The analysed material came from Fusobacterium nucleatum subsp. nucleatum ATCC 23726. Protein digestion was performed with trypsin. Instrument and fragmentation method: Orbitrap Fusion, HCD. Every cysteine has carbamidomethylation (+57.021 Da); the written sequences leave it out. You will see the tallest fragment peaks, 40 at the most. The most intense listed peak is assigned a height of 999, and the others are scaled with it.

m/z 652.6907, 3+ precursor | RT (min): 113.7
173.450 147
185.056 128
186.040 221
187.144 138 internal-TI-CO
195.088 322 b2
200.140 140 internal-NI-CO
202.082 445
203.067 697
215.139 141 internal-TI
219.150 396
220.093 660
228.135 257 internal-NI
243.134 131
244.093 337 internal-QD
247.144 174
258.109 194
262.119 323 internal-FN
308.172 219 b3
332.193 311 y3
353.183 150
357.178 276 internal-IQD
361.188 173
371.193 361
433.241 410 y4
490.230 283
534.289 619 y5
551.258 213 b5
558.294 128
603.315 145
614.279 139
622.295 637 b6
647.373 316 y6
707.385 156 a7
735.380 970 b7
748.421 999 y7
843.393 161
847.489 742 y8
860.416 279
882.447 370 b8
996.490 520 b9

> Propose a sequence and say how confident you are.
GHIQDALFNIVTITTGQK 99%

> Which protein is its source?
Lysine 5,6-aminomutase alpha subunit (FN1863, Q8RHX7), residues 385 to 402.

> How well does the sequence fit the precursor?
Expected m/z 652.6898; deviation +1.4 ppm.

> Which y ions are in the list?
y3, y4, y5, y6, y7 and y8.